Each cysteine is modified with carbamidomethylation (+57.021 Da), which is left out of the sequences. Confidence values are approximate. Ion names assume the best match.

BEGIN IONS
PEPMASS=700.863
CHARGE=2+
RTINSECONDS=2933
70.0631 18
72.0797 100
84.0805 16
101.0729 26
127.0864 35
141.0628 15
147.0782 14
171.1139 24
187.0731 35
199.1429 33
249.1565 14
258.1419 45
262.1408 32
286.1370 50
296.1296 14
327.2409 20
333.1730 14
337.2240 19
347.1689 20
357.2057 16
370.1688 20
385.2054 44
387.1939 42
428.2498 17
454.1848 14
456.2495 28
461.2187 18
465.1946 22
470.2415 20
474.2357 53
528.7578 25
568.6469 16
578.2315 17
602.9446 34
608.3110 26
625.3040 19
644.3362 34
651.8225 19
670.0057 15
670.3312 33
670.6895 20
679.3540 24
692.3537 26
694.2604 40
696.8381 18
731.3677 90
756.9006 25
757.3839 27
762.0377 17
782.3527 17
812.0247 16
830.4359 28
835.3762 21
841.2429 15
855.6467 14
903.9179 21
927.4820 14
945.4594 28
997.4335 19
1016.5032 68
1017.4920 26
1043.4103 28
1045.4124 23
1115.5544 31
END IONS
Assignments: 70.0631 is Imm-P; 72.0797 is Imm-V; 171.1139 is int(VA); 187.0731 is b(2); 199.1429 is int(VV); 258.1419 is a(3); 286.1370 is b(3); 370.1688 is y(3)-NH3; 385.2054 is b(4); 387.1939 is y(3); 428.2498 is a(5); 456.2495 is b(5); 474.2357 is y(4); 644.3362 is y(6); 670.3312 is b(7); 692.3537 is precursor-NH3++; 731.3677 is y(7); 757.3839 is b(8); 830.4359 is y(8); 927.4820 is b(10); 945.4594 is y(9); 1016.5032 is y(10); 1115.5544 is y(11)
Best hit: GEVVADVSGISPDR
Probability correct: 90%
PTMs: none
Calculated mass: 1399.6943 Da
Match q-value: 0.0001
Observed mass: 1399.711 Da
Order not shown by the fragments: G1-E2, G9-I10, P12-R14

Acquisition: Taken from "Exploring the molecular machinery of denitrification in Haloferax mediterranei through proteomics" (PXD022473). The sample was taken from Haloferax mediterranei ATCC 33500. Sample conditions: strain: R-4 (ATCC 33500); material: membrane fraction (detergent micelles); genotype: wild type; treatment: anaerobic with 50 mM nitrate (denitrifying); time: 6 days anaerobic incubation; medium: 20% salt water with 0.5% yeast extract; extract: Triton X-100 solubilised membrane proteins; method: reversed-phase peptide LC, positive ESI QTOF, Auto MS/MS. Proteins were digested with trypsin. The fragmentation method was CID.